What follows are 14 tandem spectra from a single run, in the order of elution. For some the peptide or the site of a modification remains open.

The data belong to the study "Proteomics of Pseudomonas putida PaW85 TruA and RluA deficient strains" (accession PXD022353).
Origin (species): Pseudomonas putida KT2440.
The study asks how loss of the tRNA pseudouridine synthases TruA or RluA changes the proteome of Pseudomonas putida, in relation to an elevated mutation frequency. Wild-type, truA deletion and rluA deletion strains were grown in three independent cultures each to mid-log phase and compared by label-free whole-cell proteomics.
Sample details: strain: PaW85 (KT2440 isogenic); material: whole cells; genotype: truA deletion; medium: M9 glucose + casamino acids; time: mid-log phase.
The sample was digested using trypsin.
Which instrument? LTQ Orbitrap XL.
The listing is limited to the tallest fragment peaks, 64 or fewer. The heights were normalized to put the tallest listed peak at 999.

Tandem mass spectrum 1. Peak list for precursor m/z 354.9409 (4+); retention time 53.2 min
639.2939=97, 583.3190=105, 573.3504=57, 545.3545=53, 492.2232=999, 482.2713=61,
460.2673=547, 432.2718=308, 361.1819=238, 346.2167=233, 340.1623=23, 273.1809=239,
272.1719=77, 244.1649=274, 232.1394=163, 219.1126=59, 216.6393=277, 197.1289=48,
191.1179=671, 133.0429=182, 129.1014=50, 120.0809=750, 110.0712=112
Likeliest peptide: VRGFIC[Carbamidomethyl]TTTHPK
Confidence: almost certain, 99%
Mods: carbamidomethylation on C6
Mass error: +0.1 ppm
Explained intensity: 57%
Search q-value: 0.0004
From protein: Enoyl-[acyl-carrier-protein] reductase [NADH] (fabV, Q88E33)
Residues: 8-19
Stretches of unproven order: V1-F4, C6-T7, P11-K12
Labelled peaks: 110.0712 Imm-H | 120.0809 b2-NH3^2 | 129.1014 y1-H2O | 133.0429 Imm-C(cam) | 191.1179 y3^2 | 244.1649 y2 | 340.1623 int TTH | 432.2718 a4 | 460.2673 b4 | 482.2713 y4 | 545.3545 a5 | 573.3504 b5 | 583.3190 y5

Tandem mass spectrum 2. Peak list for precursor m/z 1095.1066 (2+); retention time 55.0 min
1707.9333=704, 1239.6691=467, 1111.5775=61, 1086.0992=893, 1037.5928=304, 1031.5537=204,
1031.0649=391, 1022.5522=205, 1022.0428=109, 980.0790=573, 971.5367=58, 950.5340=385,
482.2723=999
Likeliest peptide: DDVERGQVLVKPGSVKPHTK
Confidence: highly likely, 90%
Mods: none
Mass error: +1.0 ppm
Explained intensity: 89%
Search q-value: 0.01
Stretches of unproven order: V3-V10, P12-K16, P17-H18
Labelled peaks: 482.2723 y4 | 950.5340 y9 | 971.5367 b18^2 | 980.0790 y18^2 | 1022.0428 b19^2 | 1022.5522 b19^2 isotope | 1037.5928 y19^2 | 1086.0992 prec-H2O^2 | 1111.5775 b10 | 1239.6691 b11 | 1707.9333 b16

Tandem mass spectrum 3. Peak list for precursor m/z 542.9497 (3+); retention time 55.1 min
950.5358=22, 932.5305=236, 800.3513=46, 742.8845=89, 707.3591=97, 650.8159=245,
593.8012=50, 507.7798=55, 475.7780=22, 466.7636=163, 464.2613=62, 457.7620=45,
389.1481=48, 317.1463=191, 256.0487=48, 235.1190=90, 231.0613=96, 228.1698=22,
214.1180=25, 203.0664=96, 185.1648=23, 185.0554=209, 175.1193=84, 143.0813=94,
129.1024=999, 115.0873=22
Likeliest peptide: AAALNGDIAQNQRER
Confidence: highly likely, 90%
Mods: none
Mass error: +2.4 ppm
Explained intensity: 24%
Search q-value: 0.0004
From protein: ATP-dependent RNA helicase DeaD (deaD, Q88LR1)
Residues: 272-286
Stretches of unproven order: G6-D7, I8-E14
Labelled peaks: 115.0873 a2 | 143.0813 b2 | 175.1193 y1 | 214.1180 b3 | 507.7798 y8^2 | 593.8012 y10^2 | 650.8159 y11^2 | 707.3591 y12^2 | 742.8845 y13^2

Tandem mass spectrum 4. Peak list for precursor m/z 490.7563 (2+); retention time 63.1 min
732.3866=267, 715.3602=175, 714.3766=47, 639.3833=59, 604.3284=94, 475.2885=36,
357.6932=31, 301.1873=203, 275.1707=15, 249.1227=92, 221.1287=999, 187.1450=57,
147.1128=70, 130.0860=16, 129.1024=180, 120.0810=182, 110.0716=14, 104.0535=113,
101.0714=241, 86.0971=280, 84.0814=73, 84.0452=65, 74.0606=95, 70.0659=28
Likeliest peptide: TFQESLQK
Confidence: almost certain, 99%
Mods: none
Mass error: +0.6 ppm
Explained intensity: 86%
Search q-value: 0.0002
From protein: Carbamoyl phosphate synthase large chain (carB, Q88DU6)
Residues: 390-397
Stretches of unproven order: T1-F2, S5-L6
Labelled peaks: 74.0606 a1 | 84.0452 Imm-E-H2O | 84.0814 Imm-K-NH3 | 86.0971 Imm-L/I | 101.0714 Imm-Q | 120.0810 Imm-F | 129.1024 y1-H2O | 130.0860 y1-NH3 | 147.1128 y1 | 221.1287 a2 | 249.1227 b2 | 275.1707 y2 | 357.6932 y6-H2O^2 | 475.2885 y4 | 604.3284 y5 | 714.3766 y6-H2O | 715.3602 y6-NH3 | 732.3866 y6

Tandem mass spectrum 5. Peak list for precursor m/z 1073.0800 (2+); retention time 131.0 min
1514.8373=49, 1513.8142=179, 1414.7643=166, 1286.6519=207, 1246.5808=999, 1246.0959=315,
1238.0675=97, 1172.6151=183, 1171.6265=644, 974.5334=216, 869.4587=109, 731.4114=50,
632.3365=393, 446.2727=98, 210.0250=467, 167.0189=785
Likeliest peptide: KFEAGVVKDPITIDADATVR
Confidence: highly likely, 90%
Mods: none
Mass error: -1.1 ppm
Explained intensity: 39%
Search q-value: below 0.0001
From protein: Inosine-5'-monophosphate dehydrogenase (guaB, Q88P22)
Residues: 88-107
Stretches of unproven order: K1-V6, P10-D14, A15-D16, A17-R20
Labelled peaks: 446.2727 y4 | 632.3365 b6 | 731.4114 b7 | 974.5334 b9 | 1171.6265 y11 | 1286.6519 y12 | 1414.7643 y13 | 1513.8142 b14

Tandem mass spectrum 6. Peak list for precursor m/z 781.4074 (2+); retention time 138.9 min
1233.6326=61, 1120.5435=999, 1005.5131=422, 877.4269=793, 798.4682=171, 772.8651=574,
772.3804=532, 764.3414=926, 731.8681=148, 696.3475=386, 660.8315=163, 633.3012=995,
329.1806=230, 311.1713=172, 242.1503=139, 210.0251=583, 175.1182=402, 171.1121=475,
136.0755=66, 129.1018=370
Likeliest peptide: VAASIDKLMPTMER
Confidence: almost certain, 99%
Mods: none
Mass error: -0.1 ppm
Explained intensity: 75%
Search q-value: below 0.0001
From protein: Histidinol dehydrogenase (hisD, P59400)
Residues: 287-300
Stretches of unproven order: P10-E13
Labelled peaks: 171.1121 b2 | 175.1182 y1 | 242.1503 b3 | 311.1713 b4-H2O | 329.1806 b4 | 633.3012 y5 | 660.8315 y11^2 | 696.3475 y12^2 | 731.8681 y13^2 | 764.3414 y6 | 798.4682 b8 | 877.4269 y7 | 1005.5131 y8 | 1120.5435 y9 | 1233.6326 y10

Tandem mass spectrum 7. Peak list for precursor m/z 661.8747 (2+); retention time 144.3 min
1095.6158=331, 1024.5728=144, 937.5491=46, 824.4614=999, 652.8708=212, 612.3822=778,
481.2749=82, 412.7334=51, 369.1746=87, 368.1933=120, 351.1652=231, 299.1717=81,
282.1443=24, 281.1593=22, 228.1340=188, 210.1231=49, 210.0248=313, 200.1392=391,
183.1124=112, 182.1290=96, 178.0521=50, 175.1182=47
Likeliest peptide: QVASLPDPVGAIR
Confidence: almost certain, 99%
Mods: none
Mass error: -0.4 ppm
Explained intensity: 82%
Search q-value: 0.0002
From protein: Gamma-glutamyl phosphate reductase (proA, Q88DL4)
Residues: 89-101
Stretches of unproven order: Q1-V2, P6-D7, P8-I12
Labelled peaks: 175.1182 y1 | 200.1392 a2 | 210.1231 b2-H2O | 228.1340 b2 | 281.1593 b3-H2O | 282.1443 b3-NH3 | 299.1717 b3 | 368.1933 b4-H2O | 369.1746 b4-NH3 | 412.7334 y8^2 | 481.2749 b5-H2O | 612.3822 y6 | 652.8708 prec-H2O^2 | 824.4614 y8 | 937.5491 y9 | 1024.5728 y10 | 1095.6158 y11

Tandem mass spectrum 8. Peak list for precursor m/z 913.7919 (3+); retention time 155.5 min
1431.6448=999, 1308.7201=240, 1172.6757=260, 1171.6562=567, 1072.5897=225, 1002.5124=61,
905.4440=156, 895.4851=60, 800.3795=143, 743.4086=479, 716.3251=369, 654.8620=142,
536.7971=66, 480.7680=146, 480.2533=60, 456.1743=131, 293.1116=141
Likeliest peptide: RHYEIIFLVHPDQSEQVGGMVER
Confidence: about even, 60%
Labelled peaks: 293.1116 int YE | 480.2533 b7^2 | 536.7971 b8^2 | 654.8620 b10^2 | 716.3251 y13^2 | 1072.5897 b8 | 1171.6562 b9 | 1308.7201 b10 | 1431.6448 y13

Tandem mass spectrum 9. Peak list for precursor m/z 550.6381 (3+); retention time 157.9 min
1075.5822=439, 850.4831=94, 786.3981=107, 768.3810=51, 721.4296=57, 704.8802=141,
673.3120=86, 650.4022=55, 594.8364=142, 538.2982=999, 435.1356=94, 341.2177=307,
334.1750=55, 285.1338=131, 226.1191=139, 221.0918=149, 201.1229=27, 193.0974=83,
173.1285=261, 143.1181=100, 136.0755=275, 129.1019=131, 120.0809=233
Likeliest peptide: AGIGYLPQEASIFRK
Confidence: highly likely, 90%
Mods: none
Mass error: -0.7 ppm
Explained intensity: 79%
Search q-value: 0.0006
From protein: Lipopolysaccharide export system ATP-binding protein LptB (lptB, Q88P99)
Residues: 78-92
Stretches of unproven order: A1-I3, G4-Y5, P7-Q8, S11-K15
Labelled peaks: 120.0809 Imm-F | 129.1019 y1-H2O | 136.0755 Imm-Y | 173.1285 int SI-CO | 193.0974 int GY-CO | 201.1229 int SI | 221.0918 int GY | 226.1191 int PQ | 334.1750 int IGY | 538.2982 y9^2 | 594.8364 y10^2 | 650.4022 y5 | 704.8802 y12^2 | 721.4296 y6 | 850.4831 y7 | 1075.5822 y9

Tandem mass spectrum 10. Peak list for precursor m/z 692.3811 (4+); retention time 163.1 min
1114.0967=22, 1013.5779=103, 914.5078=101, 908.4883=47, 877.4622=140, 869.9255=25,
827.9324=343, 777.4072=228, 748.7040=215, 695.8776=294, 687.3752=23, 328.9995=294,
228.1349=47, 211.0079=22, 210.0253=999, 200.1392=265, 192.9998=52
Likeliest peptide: NLQGKPLYVVTYGSFANRDAAVAAIK
Confidence: about even, 60%
Labelled peaks: 200.1392 a2 | 228.1349 b2 | 695.8776 y14^2 | 777.4072 y15^2 | 827.9324 y16^2 | 877.4622 y17^2 | 914.5078 b8 | 1013.5779 b9

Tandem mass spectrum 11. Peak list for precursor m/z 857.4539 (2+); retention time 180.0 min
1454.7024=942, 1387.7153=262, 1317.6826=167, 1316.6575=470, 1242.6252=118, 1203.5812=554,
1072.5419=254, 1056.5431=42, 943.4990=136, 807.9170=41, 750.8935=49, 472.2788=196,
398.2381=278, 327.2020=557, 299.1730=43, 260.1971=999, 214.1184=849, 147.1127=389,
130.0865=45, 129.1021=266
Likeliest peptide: VNLALMEERWPDIK
Confidence: almost certain, 99%
Mods: none
Mass error: +0.7 ppm
Explained intensity: 97%
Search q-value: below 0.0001
From protein: Peptide chain release factor 3 (prfC, Q88PH8)
Residues: 506-519
Stretches of unproven order: E8-R9, P11-D12
Labelled peaks: 129.1021 y1-H2O | 130.0865 y1-NH3 | 147.1127 y1 | 214.1184 b2 | 260.1971 y2 | 299.1730 int NLA | 327.2020 b3 | 398.2381 b4 | 472.2788 y4 | 750.8935 y12^2 | 807.9170 y13^2 | 943.4990 y7 | 1056.5431 b9 | 1072.5419 y8 | 1203.5812 y9 | 1242.6252 b10 | 1316.6575 y10 | 1387.7153 y11 | 1454.7024 b12

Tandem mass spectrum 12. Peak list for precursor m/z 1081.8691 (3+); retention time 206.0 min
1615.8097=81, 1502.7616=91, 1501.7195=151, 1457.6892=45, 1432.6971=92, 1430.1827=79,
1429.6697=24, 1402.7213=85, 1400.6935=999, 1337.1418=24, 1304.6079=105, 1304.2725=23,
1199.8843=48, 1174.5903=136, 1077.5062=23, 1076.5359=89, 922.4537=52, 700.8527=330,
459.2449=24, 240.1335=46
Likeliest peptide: GTVKWFNDEKGYGFITPESGPDLFVHFR
Confidence: about even, 60%
Labelled peaks: 240.1335 b3-H2O | 459.2449 y3 | 700.8527 y12^2 | 922.4537 b16^2 | 1077.5062 b9 | 1174.5903 y10 | 1400.6935 y12 | 1429.6697 y24^2 | 1430.1827 y24^2 isotope | 1501.7195 y13

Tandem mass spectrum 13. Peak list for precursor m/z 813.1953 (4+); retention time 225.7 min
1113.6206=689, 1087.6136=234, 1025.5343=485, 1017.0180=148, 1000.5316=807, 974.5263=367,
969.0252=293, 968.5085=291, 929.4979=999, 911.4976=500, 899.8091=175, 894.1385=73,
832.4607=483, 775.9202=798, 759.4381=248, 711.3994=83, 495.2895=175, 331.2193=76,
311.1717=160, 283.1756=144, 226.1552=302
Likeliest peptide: AGTVPKPPPELLNNGTIEVVAPFVYSLDRR
Confidence: highly likely, 90%
Mods: none
Mass error: -1.1 ppm
Explained intensity: 52%
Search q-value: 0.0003
Stretches of unproven order: A1-E10, G15-T16, V19-D28
Labelled peaks: 226.1552 int PK | 311.1717 b4-H2O | 331.2193 y2 | 711.3994 y12^2 | 775.9202 y13^2 | 832.4607 y14^2 | 911.4976 y16^2 | 968.5085 y17^2 | 974.5263 b10 | 1017.0180 y18-NH3^2 | 1025.5343 y18^2 | 1087.6136 b11

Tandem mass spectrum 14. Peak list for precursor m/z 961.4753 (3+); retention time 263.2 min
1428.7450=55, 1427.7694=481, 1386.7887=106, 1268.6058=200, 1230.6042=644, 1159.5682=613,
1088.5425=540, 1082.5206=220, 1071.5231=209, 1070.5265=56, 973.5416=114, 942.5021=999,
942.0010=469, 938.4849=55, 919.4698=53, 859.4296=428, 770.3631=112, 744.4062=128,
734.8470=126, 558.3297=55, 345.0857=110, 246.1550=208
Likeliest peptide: GSHFYLTLYWAEALAAQTDDAALQAR
Confidence: highly likely, 90%
Mods: none
Mass error: +0.2 ppm
Explained intensity: 60%
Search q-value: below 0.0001
From protein: Isocitrate dehydrogenase [NADP] (idh, Q88FS1)
Residues: 659-684
Stretches of unproven order: G1-L8, A11-E12, Q17-T18, D20-A21, A22-Q24, A25-R26
Labelled peaks: 246.1550 y2 | 558.3297 y5 | 734.8470 b12^2 | 744.4062 y7 | 770.3631 b13^2 | 859.4296 y8 | 919.4698 b8 | 1070.5265 y10-H2O | 1071.5231 y10-NH3 | 1082.5206 b9 | 1088.5425 y10 | 1159.5682 y11 | 1230.6042 y12 | 1268.6058 b10